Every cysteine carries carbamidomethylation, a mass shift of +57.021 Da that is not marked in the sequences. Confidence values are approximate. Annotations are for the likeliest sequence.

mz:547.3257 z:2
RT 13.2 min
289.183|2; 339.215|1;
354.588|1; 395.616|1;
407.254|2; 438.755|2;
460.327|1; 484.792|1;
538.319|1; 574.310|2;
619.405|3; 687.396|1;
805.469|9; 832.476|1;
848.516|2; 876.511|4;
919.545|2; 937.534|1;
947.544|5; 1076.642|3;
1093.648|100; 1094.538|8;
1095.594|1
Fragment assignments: 289.183 -> y3, 574.310 -> y6, 687.396 -> y7, 937.534 -> y9, 407.254 -> b3, 619.405 -> b5, 805.469 -> b7, 876.511 -> b8, 438.755 -> b8^2, 947.544 -> b9, 919.545 -> y9-H2O, 848.516 -> a8, 538.319 -> parent-H2O^2, 1093.648 -> parent
Peptide call: RHLLVGEAAK, probability 0.99
Modifications: none
Elemental formula: C48H84N16O13
Theoretical neutral mass: 1092.6404 Da
Error: -3.2 ppm
Matched intensity: 88%
Cleavages seen: 7 of 9
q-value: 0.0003
Source protein: 6-phosphogluconolactonase (pgl, Q9A6N1)
Order not shown by the fragments: H2-L3, G6-E7

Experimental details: The sample is from Caulobacter vibrioides NA1000. Sample details: strain: NA1000; medium: PYE. The digestion used trypsin. Data acquired on timsTOF Pro.